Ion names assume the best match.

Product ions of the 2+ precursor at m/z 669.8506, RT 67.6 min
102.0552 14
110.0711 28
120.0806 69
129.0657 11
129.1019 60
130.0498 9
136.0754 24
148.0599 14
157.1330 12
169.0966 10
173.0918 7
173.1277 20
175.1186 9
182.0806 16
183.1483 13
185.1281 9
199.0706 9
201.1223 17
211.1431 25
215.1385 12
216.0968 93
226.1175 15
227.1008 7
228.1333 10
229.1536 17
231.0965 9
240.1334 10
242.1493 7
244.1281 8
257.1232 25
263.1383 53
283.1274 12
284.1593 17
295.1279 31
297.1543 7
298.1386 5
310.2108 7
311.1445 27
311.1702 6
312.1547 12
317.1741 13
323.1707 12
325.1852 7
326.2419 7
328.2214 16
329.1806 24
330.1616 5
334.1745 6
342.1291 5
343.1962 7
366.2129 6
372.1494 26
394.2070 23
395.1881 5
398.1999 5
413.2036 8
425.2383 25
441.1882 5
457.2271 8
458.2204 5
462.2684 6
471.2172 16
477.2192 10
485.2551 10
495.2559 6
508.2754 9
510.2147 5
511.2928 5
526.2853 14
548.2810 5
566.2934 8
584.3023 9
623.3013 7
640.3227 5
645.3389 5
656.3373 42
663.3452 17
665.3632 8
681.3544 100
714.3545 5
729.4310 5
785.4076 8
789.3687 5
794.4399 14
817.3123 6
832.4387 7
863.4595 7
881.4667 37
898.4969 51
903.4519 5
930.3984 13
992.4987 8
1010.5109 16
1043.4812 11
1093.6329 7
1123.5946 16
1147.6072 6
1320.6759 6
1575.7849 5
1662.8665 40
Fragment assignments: 257.1232 (y2+) | 372.1494 (y3+) | 471.2172 (y4+) | 584.3023 (y5+) | 681.3544 (y6+) | 794.4399 (y7+) | 881.4667 (y8+) | 1010.5109 (y9+) | 1123.5946 (y10+) | 216.0968 (b2+) | 329.1806 (b3+) | 458.2204 (b4+) | 566.2934 (y5-H2O+) | 663.3452 (y6-H2O+) | 863.4595 (y8-H2O+) | 992.4987 (y9-H2O+) | 199.0706 (b2-NH3+) | 311.1702 (b3-H2O+) | 312.1547 (b3-NH3+) | 640.3227 (b6-H2O+) | 310.2108 (internal PLV) | 330.1616 (internal LES) | 425.2383 (internal PLVD) | 526.2853 (internal PLVDT) | 102.0552 (imm(E)) | 110.0711 (imm(H))
Ranked matches:
- TNLESLPLVDTH (near certain)
Modifications: none; Chemical formula: C58H95N15O21; Calculated monoisotopic mass: 1337.6827 Da; Error: +2.9 ppm; Intensity explained: 35%; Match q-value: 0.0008; Species: Mus musculus; Measured neutral mass: 1337.687 Da

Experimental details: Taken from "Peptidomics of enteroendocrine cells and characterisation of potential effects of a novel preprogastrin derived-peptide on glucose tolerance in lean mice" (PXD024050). The sample comes from Mus musculus. Proteolytic digestion was not part of the sample preparation. The mass spectrometer used for acquisition was Q Exactive.